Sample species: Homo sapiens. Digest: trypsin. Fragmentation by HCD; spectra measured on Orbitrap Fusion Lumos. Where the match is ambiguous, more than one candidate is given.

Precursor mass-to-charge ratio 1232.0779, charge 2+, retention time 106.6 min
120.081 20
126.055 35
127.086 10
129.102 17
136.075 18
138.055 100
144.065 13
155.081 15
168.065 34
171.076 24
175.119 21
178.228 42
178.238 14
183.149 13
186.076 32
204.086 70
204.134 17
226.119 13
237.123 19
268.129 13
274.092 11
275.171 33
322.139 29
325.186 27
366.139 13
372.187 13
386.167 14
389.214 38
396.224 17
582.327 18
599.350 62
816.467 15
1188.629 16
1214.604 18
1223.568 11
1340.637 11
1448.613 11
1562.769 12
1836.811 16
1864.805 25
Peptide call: TYGMFSVDFRDEVTSEPLNAGK
Posterior probability: 0.90
Calculated mass: 2462.1424 Da
Explained intensity: 42%
Bond coverage: 7 of 21
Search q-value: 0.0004
Protein match: Cartilage intermediate layer protein 1 (CILP, O75339)
Protein's organism: Homo sapiens
Order not shown by the fragments: T1-G3, M4-D8, F9-E12, V13-E16, P17-L18, G21-K22
Ion assignments: {"y6+": 599.350, "y4+": 389.214, "y3+": 275.171, "b3+": 322.139, "internal PLN": 325.186, "b16+": 1864.805, "imm F": 120.081, "a2+": 237.123, "imm Y": 136.075, "y6-NH3+": 582.327, "y2+": 204.134, "y1-H2O+": 129.102, "internal PLNA": 396.224, "a16+": 1836.811, "y4-NH3+": 372.187, "y14+": 1562.769, "prec-NH3++": 1223.568, "b12+": 1448.613}